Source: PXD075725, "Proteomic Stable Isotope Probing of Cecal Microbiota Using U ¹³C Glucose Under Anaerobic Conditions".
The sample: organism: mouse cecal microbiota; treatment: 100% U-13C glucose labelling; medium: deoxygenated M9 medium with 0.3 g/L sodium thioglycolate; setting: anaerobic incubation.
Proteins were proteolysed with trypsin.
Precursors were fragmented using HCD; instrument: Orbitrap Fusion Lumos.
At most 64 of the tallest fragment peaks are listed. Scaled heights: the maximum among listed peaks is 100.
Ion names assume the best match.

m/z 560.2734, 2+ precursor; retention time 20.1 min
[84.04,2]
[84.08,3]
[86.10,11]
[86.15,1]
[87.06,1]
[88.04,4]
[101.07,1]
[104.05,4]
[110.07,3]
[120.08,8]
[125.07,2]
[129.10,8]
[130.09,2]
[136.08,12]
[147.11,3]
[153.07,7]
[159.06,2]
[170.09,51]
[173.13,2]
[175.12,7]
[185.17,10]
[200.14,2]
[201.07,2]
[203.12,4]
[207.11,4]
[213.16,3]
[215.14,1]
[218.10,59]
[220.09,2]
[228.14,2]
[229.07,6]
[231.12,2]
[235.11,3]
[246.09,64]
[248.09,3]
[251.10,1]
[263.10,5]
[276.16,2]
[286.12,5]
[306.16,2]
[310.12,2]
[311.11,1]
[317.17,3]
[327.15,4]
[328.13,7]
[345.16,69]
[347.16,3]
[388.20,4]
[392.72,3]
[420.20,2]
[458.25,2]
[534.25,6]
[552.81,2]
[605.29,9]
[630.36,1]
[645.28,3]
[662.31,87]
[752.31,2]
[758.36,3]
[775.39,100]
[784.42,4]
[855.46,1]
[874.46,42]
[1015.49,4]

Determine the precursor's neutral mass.
The calculation (m/z − 1.00728) × 2 returns 1118.532 Da.

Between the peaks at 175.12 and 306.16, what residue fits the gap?
Subtraction gives 131.04, which matches the residue mass of methionine (M) (131.04).

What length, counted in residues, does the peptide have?
Residue count: 10.

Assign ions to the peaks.
175.12 (y1 +R) | 306.16 (y2 +M) | 420.20 (y3 +N) | 534.25 (y4 +N) | 605.29 (y5 +A) | 662.31 (y6 +G) | 775.39 (y7 +I) | 388.20 (y7++) | 874.46 (y8 +V) | 246.09 (b2 +NM) | 345.16 (b3 +V) | 458.25 (b4 +I) | 645.28 (y6-NH3) | 758.36 (y7-NH3) | 229.07 (b2-NH3) | 327.15 (b3-H2O) | 328.13 (b3-NH3) | 87.06 (a1) | 218.10 (a2) | 317.17 (a3) | 185.17 (VI-CO internal) | 203.12 (MV-CO internal) | 213.16 (VI internal) | 231.12 (MV internal) | 86.10 (immonium L/I) | 104.05 (immonium M)

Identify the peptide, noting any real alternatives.
NMVIGANNMR
Confidence: near certain

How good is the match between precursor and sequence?
Taking 560.2735 as the calculated m/z, the error equals -0.2 ppm.